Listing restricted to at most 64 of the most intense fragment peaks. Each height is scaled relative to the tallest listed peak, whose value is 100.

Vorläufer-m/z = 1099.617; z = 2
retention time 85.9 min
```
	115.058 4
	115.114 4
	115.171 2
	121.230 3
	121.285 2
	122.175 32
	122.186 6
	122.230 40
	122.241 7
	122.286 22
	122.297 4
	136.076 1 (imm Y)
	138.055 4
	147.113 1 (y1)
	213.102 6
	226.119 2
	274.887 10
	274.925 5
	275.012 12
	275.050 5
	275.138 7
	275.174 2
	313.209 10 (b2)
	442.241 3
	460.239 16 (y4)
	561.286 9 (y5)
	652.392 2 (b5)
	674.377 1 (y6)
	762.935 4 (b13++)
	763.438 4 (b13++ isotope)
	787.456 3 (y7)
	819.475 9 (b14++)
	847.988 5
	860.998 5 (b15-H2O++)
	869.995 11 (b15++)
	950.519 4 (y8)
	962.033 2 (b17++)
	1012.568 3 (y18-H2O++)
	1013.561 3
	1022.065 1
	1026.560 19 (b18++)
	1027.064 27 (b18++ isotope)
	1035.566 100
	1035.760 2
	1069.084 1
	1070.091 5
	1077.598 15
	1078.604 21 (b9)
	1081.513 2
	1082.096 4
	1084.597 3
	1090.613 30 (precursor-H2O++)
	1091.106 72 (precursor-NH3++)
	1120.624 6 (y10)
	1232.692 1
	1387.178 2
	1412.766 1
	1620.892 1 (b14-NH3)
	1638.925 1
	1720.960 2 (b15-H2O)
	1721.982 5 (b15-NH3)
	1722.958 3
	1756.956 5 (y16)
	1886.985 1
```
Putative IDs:
#1 RREPLPSLEAVYLITPSEK (prob. 0.99)
Modified residues: none
Monoisotopic mass: 2197.2107 Da
Matched intensity: 45%
Bond coverage: 11 of 18
Neutral mass: 2197.219 Da
Residues whose order the peaks leave open: P4-L5, P6-E9, A10-V11, P16-S17

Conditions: The origin of the sample is Mus musculus. Recorded for this sample: strain: C57BL/10J; extract: SDS lysate, MED FASP LysC and trypsin digest. Proteins were cut into peptides with trypsin. Measured on Q Exactive HF (HCD).